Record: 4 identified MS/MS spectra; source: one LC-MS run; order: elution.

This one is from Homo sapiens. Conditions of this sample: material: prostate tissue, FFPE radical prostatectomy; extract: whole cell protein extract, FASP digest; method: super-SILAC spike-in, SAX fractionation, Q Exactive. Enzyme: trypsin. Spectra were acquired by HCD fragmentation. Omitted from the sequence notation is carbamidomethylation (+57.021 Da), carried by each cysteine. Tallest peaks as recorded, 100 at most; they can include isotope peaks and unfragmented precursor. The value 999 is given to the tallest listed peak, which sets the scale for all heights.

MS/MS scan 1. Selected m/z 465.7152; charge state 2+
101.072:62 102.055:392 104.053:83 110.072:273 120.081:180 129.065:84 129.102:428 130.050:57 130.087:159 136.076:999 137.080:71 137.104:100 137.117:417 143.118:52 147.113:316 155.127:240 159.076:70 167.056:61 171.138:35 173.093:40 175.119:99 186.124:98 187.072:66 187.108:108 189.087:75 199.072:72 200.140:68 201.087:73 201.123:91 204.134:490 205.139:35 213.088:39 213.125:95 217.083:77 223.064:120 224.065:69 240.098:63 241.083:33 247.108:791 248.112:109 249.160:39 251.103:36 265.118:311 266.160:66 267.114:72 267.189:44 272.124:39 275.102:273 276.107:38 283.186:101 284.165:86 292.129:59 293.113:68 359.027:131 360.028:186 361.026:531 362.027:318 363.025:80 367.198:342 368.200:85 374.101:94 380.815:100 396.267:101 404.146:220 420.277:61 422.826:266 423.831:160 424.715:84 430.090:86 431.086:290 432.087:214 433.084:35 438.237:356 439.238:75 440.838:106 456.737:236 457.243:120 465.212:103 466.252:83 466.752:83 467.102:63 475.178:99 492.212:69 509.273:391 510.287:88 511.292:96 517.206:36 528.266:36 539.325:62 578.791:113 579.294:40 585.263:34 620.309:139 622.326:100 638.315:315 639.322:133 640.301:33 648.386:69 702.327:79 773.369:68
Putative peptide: EYQ(deam)AAYGK
Certainty: 99%
Cleavages seen: 6 of 7; Observed mass: 929.416 Da
What each peak is: 102.055: a(1) | 129.102: y(1)-H2O | 130.087: y(1)-NH3 | 136.076: imm. Y | 137.080: imm. Y isotope | 147.113: y(1) | 186.124: y(2)-H2O | 187.108: y(2)-NH3 | 204.134: y(2) | 205.139: y(2) isotope | 265.118: a(2) | 272.124: internal Q(deam)AA | 275.102: b(2)-H2O | 276.107: b(2)-H2O isotope | 292.129: internal AYG | 293.113: b(2) | 367.198: y(3) | 368.200: y(3) isotope | 404.146: b(3)-H2O | 438.237: y(4) | 439.238: y(4) isotope | 475.178: b(4)-H2O | 509.273: y(5) | 638.315: y(6) | 639.322: y(6) isotope

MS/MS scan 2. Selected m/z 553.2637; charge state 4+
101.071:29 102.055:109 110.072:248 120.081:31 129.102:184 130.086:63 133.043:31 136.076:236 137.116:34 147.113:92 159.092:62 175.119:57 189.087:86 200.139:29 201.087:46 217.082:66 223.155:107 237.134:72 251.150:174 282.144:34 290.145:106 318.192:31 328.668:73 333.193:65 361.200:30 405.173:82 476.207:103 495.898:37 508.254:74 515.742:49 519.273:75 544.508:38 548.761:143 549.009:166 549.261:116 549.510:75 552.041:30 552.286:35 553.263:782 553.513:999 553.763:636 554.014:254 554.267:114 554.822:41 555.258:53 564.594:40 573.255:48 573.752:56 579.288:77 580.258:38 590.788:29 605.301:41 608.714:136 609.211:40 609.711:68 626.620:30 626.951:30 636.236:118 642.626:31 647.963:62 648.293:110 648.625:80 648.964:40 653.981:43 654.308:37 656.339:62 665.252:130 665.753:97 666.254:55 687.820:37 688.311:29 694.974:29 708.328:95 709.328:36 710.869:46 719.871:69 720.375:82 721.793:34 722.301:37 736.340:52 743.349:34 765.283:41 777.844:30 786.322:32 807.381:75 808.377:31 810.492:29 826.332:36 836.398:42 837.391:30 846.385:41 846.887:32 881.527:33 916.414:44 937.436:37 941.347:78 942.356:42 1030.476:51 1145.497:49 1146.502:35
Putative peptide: HLQEAEQTKN(deam)SGTEHWWK
Certainty: 99%
Cleavages seen: 13 of 17; Observed mass: 2209.026 Da
What each peak is: 101.071: imm. Q | 102.055: imm. E | 110.072: imm. H | 129.102: y(1)-H2O | 130.086: y(1)-NH3 | 147.113: y(1) | 159.092: imm. W | 201.087: internal EA | 223.155: a(2) | 251.150: b(2) | 290.145: b(5)^2 | 328.668: y(4)^2 | 333.193: y(2) | 361.200: b(3)-H2O | 508.254: b(4) | 515.742: y(8)^2 | 519.273: y(3) | 548.761: precursor-H2O^4 | 549.009: precursor-NH3^4 | 549.261: precursor-NH3^4 isotope | 549.510: precursor-NH3^4 2nd isotope | 553.263: precursor^4 | 553.513: precursor^4 isotope | 553.763: precursor^4 2nd isotope | 554.014: precursor^4 3rd isotope | 564.594: b(15)^3 | 573.255: y(9)^2 | 573.752: y(9)^2 isotope | 579.288: b(5) | 590.788: b(10)^2 | 626.620: b(16)^3 | 626.951: b(16)^3 isotope | 656.339: y(4) | 687.820: y(11)^2 | 708.328: b(6) | 709.328: b(6) isotope | 743.349: y(12)-NH3^2 | 777.844: b(14)^2 | 807.381: y(13)-H2O^2 | 836.398: b(7) | 837.391: b(15)-H2O^2 | 846.385: b(15)^2 | 846.887: b(15)^2 isotope | 916.414: y(15)^2 | 937.436: b(8) | 1030.476: y(8) | 1145.497: y(9) | 1146.502: y(9) isotope

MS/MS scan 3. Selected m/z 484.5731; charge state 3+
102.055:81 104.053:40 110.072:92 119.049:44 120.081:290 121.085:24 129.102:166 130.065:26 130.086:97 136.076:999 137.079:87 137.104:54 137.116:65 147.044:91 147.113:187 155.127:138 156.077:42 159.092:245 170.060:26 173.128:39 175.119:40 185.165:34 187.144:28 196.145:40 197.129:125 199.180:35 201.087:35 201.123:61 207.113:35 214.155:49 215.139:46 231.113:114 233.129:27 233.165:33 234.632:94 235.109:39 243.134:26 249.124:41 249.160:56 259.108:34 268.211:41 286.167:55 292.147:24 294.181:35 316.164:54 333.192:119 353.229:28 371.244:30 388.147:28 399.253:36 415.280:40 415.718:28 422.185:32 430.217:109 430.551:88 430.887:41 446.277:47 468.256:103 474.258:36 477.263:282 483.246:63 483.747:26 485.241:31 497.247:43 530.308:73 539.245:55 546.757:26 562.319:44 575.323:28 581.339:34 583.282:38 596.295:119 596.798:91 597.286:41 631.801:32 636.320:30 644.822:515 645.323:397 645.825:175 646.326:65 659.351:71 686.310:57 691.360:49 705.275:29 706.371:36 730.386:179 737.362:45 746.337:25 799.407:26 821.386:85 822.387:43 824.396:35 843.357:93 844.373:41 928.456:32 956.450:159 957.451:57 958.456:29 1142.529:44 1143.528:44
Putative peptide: YPVRN(deam)DMELWK
Certainty: 99%
Cleavages seen: 9 of 10; Observed mass: 1450.697 Da
What each peak is: 102.055: imm. E | 104.053: imm. M | 129.102: y(1)-H2O | 130.086: y(1)-NH3 | 136.076: imm. Y | 137.079: imm. Y isotope | 147.113: y(1) | 159.092: imm. W | 233.129: a(2) | 316.164: b(5)^2 | 333.192: y(2) | 353.229: internal PVR | 430.217: y(10)^3 | 430.551: y(10)^3 isotope | 430.887: y(10)^3 2nd isotope | 446.277: y(3) | 468.256: internal PVRN(deam) | 546.757: y(8)^2 | 575.323: y(4) | 583.282: internal PVRN(deam)D | 596.295: y(9)^2 | 596.798: y(9)^2 isotope | 644.822: y(10)^2 | 645.323: y(10)^2 isotope | 645.825: y(10)^2 2nd isotope | 646.326: y(10)^2 3rd isotope | 706.371: y(5) | 746.337: b(6) | 821.386: y(6) | 822.387: y(6) isotope

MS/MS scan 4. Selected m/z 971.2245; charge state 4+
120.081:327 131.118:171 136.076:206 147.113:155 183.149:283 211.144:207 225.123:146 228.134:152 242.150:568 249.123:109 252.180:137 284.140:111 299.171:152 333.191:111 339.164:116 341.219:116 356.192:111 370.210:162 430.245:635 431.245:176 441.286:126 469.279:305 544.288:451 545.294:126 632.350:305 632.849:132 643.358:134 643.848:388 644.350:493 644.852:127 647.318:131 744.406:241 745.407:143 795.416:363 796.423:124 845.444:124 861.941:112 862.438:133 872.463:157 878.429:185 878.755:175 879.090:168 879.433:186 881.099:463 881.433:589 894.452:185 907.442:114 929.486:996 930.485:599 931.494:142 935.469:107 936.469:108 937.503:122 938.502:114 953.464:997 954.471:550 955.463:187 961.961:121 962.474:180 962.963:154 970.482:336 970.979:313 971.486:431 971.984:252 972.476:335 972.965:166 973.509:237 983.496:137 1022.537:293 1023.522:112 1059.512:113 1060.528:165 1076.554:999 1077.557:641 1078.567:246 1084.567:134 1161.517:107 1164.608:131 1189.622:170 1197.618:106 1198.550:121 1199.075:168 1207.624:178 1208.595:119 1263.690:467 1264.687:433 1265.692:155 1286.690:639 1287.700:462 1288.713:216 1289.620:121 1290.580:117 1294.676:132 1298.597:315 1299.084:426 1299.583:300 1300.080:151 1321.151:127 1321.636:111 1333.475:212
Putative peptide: LQGAVPFVHTNVPQSM(ox)FSYDCSNPLFGQTVNPWK
Certainty: 99%
Cleavages seen: 20 of 33; Observed mass: 3880.869 Da
What each peak is: 120.081: imm. F | 136.076: imm. Y | 147.113: y(1) | 183.149: internal PL-CO | 211.144: internal PL | 225.123: b(2)-NH3 | 228.134: internal GAV | 242.150: b(2) | 284.140: internal PW | 299.171: b(3) | 333.191: y(2) | 356.192: internal QGAV | 370.210: b(4) | 430.245: y(3) | 431.245: y(3) isotope | 469.279: b(5) | 544.288: y(4) | 545.294: y(4) isotope | 632.350: b(12)^2 | 632.849: b(12)^2 isotope | 643.358: y(5) | 643.848: y(11)^2 | 644.350: y(11)^2 isotope | 644.852: y(11)^2 2nd isotope | 744.406: y(6) | 745.407: y(6) isotope | 861.941: b(16)^2 | 862.438: b(16)^2 isotope | 872.463: y(7) | 929.486: y(8) | 930.485: y(8) isotope | 931.494: y(8) 2nd isotope | 935.469: b(17)^2 | 1059.512: y(9)-NH3 | 1060.528: b(19)^2 | 1076.554: y(9) | 1077.557: y(9) isotope | 1078.567: y(9) 2nd isotope | 1164.608: b(11) | 1189.622: y(10) | 1263.690: b(12) | 1264.687: b(12) isotope | 1265.692: b(12) 2nd isotope | 1286.690: y(11) | 1287.700: y(11) isotope | 1288.713: y(11) 2nd isotope | 1298.597: b(23)^2